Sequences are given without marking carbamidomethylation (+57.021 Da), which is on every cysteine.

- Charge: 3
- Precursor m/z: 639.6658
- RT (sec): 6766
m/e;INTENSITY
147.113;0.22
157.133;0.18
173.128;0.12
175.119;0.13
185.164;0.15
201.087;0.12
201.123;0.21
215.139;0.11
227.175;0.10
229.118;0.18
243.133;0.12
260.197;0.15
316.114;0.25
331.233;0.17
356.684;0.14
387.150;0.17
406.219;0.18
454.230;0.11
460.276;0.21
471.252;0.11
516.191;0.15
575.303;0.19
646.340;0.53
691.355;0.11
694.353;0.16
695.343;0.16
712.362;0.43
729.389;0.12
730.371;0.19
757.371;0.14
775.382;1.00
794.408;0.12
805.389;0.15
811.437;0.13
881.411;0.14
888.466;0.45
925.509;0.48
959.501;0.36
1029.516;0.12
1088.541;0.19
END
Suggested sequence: QTLQSATVEAIEADEAIK [firm, 99%]
Modifications: none
Calculated mass: 1915.9739 Da
Error: +0.9 ppm
Intensity explained: 71%
Bond coverage: 12 of 17
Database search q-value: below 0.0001
Protein: Protein phosphatase 3 catalytic subunit alpha (Ppp3ca, P63328)
Residues: 442-459
Organism: Mus musculus
Neutral mass: 1915.976 Da
Order not fixed by the main ion series: Q1-Q4, S5-T7
Assignments:
147.11 → y1
173.13 → int. TV-CO
201.09 → int. EA
201.12 → int. TV
215.14 → int. TL
229.12 → int. VE
243.13 → int. IE
260.20 → y2
316.11 → int. EAD
331.23 → y3
387.15 → int. ADEA
454.23 → b4-NH3
460.28 → y4
471.25 → b4
575.30 → y5
646.34 → y6
712.36 → b7-H2O
730.37 → b7
757.37 → y7-H2O
775.38 → y7
811.44 → b8-H2O
888.47 → y8
959.50 → y9
1029.52 → b10
1088.54 → y10

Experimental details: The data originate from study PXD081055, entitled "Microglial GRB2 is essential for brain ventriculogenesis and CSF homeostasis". Derived from Mus musculus. Recorded for this sample: material: whole brain; genotype: wild type (Grb2 fl/fl control). Digestion was done with trypsin. Mass spectrometer Q Exactive Plus, fragmentation HCD.